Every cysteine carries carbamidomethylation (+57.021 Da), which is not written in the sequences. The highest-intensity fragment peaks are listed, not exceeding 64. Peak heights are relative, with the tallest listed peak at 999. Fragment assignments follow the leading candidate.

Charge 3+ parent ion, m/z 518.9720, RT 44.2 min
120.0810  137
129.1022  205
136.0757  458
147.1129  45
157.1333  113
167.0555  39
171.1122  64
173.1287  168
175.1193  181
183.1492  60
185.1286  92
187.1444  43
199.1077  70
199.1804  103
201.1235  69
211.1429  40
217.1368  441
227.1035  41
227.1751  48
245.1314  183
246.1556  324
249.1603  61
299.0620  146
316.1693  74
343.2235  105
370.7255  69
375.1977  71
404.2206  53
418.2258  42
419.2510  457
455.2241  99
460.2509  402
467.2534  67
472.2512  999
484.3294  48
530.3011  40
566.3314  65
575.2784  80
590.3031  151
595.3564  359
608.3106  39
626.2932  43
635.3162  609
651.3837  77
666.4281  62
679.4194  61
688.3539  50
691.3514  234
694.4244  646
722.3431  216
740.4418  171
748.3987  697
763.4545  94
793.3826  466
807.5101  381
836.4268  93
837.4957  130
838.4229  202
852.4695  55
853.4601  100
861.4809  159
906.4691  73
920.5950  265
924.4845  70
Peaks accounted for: y4 at 472.2512, y6 at 748.3987, b7 at 694.4244, y5 at 635.3162, immonium Y at 136.0757, b8 at 807.5101, b6 at 595.3564, y2 at 246.1556, b9 at 920.5950, y1 at 175.1193, y7 at 861.4809, LA-CO internal at 157.1333, LL-CO internal at 199.1804, y4-NH3 at 455.2241, LA internal at 185.1286, y3 at 375.1977, PE-CO internal at 199.1077, PLAGQV internal at 566.3314, a7 at 666.4281, PL-CO internal at 183.1492, LL internal at 227.1751, PE internal at 227.1035, PL internal at 211.1429
Peptide: KPLAGQVLLYPEAR [confident, 99%]
PTMs: none; Molecular formula: C72H119N19O19; Mass error: +0.8 ppm; Explained intensity: 53%; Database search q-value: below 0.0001; Protein match: Alpha/beta hydrolase fold-3 domain-containing protein (SMACR_07896, A0A8S8ZJ97); Order taken from the database: K1-Q6
Probably mixed in: MLAFDPTSR (2+, m/z 519.26): b2 at 245.1314, b3 at 316.1693, y4 at 460.2509, y5 at 575.2784, y6 at 722.3431, y7 at 793.3826, y8 at 906.4691

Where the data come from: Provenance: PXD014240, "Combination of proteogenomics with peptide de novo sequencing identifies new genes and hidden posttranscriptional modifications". Species sampled: Sordaria macrospora. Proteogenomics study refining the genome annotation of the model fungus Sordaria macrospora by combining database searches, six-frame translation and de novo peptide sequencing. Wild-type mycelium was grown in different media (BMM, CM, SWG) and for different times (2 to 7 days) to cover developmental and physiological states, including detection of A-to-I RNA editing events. The sample: strain: R19027 (wild type); genotype: wild type; genome: PRJNA391581; material: mycelium; time: 7 days; medium: BMM liquid medium; method: trypsin digestion, pH 8. Protease: trypsin.